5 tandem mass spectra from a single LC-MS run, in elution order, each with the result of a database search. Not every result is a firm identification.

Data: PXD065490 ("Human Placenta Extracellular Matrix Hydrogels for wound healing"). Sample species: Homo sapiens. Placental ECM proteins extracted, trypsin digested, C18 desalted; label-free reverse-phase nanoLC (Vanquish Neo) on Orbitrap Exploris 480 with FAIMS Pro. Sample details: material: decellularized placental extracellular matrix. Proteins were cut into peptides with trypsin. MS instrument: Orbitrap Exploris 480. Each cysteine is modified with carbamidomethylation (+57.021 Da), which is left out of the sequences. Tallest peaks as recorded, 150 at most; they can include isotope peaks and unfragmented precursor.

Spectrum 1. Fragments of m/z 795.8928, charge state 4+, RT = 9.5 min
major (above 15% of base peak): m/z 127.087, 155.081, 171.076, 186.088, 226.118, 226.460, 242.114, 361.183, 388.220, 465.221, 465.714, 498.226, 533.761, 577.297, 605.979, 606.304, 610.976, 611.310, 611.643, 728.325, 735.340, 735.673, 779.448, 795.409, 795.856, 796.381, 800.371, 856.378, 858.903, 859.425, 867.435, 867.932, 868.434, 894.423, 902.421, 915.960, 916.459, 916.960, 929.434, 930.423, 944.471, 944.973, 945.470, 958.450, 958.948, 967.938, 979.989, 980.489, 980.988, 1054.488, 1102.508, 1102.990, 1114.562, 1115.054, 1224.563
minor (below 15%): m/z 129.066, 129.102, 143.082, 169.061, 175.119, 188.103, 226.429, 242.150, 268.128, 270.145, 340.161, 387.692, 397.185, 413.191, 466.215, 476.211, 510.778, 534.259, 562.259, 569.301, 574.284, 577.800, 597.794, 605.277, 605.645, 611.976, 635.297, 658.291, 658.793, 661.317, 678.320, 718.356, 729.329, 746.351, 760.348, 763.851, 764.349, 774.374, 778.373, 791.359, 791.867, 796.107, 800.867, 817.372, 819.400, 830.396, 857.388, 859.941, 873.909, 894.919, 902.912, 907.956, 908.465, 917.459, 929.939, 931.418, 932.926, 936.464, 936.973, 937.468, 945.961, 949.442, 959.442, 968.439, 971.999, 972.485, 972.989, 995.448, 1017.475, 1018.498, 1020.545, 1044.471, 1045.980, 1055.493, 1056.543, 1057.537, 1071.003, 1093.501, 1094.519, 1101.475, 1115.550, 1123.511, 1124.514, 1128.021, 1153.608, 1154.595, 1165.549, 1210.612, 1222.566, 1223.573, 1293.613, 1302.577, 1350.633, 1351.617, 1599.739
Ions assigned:
- 129.066: b2
- 175.119: y1
- 226.118: internal-AGP
- 242.114: b3
- 268.128: internal-GPP(+15.99)
- 270.145: internal-P(+15.99)GV
- 361.183: y3
- 562.259: b13++
- 577.297: y11++
- 577.800: y11++ M+1
- 610.976: y20+++
- 611.310: y20+++ M+1
- 611.643: y20+++ M+2
- 611.976: y20+++ M+3
- 718.356: y15++
- 856.378: b10
- 857.388: b10 M+1
- 867.435: y19++
- 867.932: y19++ M+1
- 868.434: y19++ M+2
- 915.960: y20++
- 916.459: y20++ M+1
- 916.960: y20++ M+2
- 917.459: y20++ M+3
- 944.471: y21++
- 944.973: y21++ M+1
- 945.470: y21++ M+2
- 979.989: y22++
- 980.489: y22++ M+1
- 980.988: y22++ M+2
- 1054.488: b26-NH3++
- 1056.543: y10
- 1114.562: y25++
- 1115.054: y25++ M+1
- 1115.550: y25++ M+2
- 1123.511: b13
- 1124.514: b13 M+1
- 1153.608: y11
- 1210.612: y12
- 1222.566: b14
- 1223.573: b14 M+1
- 1293.613: b15
- 1350.633: b16
Assignment: GAP(+15.99)GEKGEGGPP(+15.99)GVAGPPGGSGPAGPP(+15.99)GP(+15.99)QGVKGER
Assignment confidence: 35%
Competing matches: other (prob. 65%)

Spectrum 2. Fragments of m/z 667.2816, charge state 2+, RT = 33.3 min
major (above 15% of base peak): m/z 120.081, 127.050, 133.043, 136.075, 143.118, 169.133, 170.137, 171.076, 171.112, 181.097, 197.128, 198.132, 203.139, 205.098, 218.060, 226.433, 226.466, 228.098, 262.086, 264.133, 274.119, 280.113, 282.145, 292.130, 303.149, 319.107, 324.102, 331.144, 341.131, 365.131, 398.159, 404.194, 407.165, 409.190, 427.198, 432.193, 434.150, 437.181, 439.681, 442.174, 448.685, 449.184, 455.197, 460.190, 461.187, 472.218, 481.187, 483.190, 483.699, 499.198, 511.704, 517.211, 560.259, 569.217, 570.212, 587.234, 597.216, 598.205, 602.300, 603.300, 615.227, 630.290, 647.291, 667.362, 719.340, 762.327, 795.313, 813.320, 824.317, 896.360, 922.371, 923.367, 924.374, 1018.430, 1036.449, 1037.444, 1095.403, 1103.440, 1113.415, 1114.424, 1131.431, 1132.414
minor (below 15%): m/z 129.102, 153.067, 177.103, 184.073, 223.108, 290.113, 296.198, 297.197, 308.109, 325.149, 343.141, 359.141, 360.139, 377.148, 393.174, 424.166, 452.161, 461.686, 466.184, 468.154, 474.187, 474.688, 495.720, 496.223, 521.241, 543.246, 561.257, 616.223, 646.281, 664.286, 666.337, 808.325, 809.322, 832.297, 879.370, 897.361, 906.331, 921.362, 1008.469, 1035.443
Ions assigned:
- 120.081: imm. F
- 133.043: imm. C(cam)
- 136.075: imm. Y
- 177.103: a2
- 203.139: y2
- 205.098: b2
- 264.133: a3
- 274.119: b3-H2O
- 292.130: b3
- 319.107: internal-TCG
- 331.144: internal-CGI
- 341.131: internal-CPT-H2O
- 359.141: internal-CPT
- 427.198: a4
- 432.193: internal-TCGI
- 437.181: b4-H2O
- 455.197: b4
- 460.190: internal-CPTT
- 468.154: internal-GSYC
- 517.211: internal-PTTCG
- 521.241: y5
- 597.216: b5-H2O
- 615.227: b5
- 630.290: internal-PTTCGI
- 719.340: y7
- 795.313: b7-H2O
- 813.320: b7
- 879.370: y8
- 896.360: b8-H2O
- 897.361: b8-H2O M+1
- 1113.415: b10-H2O
- 1114.424: b10-H2O M+1
- 1131.431: b10
Assignment: FGSYCPTTCGIA
Assignment confidence: 99%
Modifications: only the fixed ones | Organism: Homo sapiens

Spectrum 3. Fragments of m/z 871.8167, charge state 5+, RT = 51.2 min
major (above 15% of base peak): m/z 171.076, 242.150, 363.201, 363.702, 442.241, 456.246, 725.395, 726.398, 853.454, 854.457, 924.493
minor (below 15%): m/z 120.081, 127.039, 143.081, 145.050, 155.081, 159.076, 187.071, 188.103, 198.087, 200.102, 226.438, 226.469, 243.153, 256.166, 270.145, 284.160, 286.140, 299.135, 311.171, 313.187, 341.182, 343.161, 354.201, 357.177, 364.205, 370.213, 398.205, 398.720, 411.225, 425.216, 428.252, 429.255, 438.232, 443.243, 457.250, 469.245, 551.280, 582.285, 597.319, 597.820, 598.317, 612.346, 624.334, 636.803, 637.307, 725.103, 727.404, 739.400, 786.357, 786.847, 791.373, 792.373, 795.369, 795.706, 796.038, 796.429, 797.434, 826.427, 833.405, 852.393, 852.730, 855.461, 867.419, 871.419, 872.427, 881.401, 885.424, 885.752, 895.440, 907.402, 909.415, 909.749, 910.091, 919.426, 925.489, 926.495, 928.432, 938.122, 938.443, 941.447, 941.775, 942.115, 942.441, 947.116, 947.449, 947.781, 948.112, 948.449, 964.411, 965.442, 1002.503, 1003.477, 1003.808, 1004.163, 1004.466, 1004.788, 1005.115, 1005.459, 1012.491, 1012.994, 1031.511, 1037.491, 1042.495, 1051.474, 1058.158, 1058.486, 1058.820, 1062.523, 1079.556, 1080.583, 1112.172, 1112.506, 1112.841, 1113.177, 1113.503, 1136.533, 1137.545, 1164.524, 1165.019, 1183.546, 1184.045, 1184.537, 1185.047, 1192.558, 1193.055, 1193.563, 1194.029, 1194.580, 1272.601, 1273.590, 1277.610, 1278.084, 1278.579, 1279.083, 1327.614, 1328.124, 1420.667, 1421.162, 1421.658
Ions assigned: none made
Assignment: no peptide assigned

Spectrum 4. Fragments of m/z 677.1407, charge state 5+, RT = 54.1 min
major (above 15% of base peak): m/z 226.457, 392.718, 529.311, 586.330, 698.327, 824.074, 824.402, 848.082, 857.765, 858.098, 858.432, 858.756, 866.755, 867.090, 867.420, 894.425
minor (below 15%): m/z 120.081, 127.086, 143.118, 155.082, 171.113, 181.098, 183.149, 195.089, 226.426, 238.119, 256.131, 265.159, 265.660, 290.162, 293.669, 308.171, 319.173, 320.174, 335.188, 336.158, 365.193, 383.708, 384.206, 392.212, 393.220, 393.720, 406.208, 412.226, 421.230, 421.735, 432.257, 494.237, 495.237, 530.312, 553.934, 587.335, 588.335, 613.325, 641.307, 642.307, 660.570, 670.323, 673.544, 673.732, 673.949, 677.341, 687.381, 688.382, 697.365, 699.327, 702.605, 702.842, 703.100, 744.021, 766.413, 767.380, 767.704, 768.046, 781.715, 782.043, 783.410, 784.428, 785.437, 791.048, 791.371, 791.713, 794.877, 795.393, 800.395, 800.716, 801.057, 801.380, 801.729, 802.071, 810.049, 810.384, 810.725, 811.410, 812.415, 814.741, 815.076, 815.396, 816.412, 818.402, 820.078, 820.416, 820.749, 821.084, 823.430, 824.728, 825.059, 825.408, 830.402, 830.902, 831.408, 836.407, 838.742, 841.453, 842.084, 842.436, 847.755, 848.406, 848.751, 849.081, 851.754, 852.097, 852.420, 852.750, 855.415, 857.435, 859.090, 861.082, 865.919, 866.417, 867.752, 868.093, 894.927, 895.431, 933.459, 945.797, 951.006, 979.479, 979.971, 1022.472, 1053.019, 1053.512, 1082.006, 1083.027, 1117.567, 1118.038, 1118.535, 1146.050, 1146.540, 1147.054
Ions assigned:
- 120.081: imm. F
- 127.086: internal-GP-CO
- 143.118: a2
- 155.082: internal-GP
- 171.113: b2
- 195.089: internal-HG
- 238.119: internal-GPT-H2O
- 256.131: internal-GPT
- 265.159: y5++
- 265.660: y5++ M+1
- 290.162: b3-H2O
- 293.669: y6++
- 308.171: b3
- 319.173: y3
- 320.174: y3 M+1
- 335.188: y7-H2O++
- 365.193: b4
- 392.718: y8++
- 393.220: y8++ M+1
- 393.720: y8++ M+2
- 406.208: b8++
- 412.226: y9-H2O++
- 421.230: y9++
- 421.735: y9++ M+1
- 432.257: y4
- 494.237: b5
- 495.237: b5 M+1
- 529.311: y5
- 530.312: y5 M+1
- 586.330: y6
- 587.335: y6 M+1
- 588.335: y6 M+2
- 641.307: b6
- 642.307: b6 M+1
- 673.544: parent-H2O^5
- 673.732: parent-NH3^5
- 687.381: y7
- 688.382: y7 M+1
- 698.327: b7
- 699.327: b7 M+1
- 766.413: y8-H2O
- 783.410: a8
- 784.428: y8
- 785.437: y8 M+1
- 800.395: b25+++
- 811.410: b8
- 812.415: b8 M+1
- 820.078: y27+++
- 820.416: y27+++ M+1
- 820.749: y27+++ M+2
- 821.084: y27+++ M+3
- 824.074: b26+++
- 824.402: b26+++ M+1
- 841.453: y9
- 847.755: b27+++
- 848.082: b27+++ M+1
- 857.765: y28+++
- 858.098: y28+++ M+1
- 858.432: y28+++ M+2
- 866.755: b28+++
- 867.090: b28+++ M+1
- 867.420: b28+++ M+2
- 867.752: b28+++ M+3
- 933.459: y20++
Assignment: GLHGEFGLP(+15.99)GPAGPRGERGPP(+15.99)GESGAAGPTGPIGSR
Assignment confidence: 55%
Competing matches: other (prob. 45%)

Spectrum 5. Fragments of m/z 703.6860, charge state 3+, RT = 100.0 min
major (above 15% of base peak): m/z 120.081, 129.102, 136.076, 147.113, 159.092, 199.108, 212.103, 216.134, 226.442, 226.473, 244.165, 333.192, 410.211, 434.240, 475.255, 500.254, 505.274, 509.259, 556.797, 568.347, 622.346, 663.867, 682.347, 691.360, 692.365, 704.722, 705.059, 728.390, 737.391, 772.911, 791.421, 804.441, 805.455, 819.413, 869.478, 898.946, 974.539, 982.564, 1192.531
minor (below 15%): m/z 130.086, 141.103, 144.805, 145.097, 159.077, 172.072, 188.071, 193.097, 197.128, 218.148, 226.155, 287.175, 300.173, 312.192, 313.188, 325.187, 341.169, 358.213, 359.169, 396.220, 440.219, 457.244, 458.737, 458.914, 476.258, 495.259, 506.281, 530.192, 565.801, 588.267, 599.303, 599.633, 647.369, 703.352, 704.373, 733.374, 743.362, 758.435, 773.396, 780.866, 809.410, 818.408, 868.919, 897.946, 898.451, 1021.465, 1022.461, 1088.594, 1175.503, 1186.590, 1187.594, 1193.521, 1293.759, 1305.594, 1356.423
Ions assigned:
- 129.102: y1-H2O
- 130.086: y1-NH3
- 136.076: imm. Y
- 147.113: y1
- 159.092: imm. W
- 199.108: b2-NH3
- 216.134: b2
- 287.175: b3
- 333.192: y2
- 359.169: internal-WAT
- 434.240: y3
- 457.244: b5-H2O
- 475.255: b5
- 476.258: b5 M+1
- 505.274: y4
- 506.281: y4 M+1
- 691.360: y5
- 692.365: y5 M+1
- 743.362: b8
- 804.441: y6
- 974.539: y8
- 1021.465: b10
- 1022.461: b10 M+1
- 1088.594: y9
- 1175.503: b12-NH3
- 1186.590: y10-NH3
- 1187.594: y10-NH3 M+1
- 1192.531: b12
- 1305.594: b13
Assignment: SKASTPNGYDNGIIWATWK
Assignment confidence: 99%
Modifications: none | Organism: Homo sapiens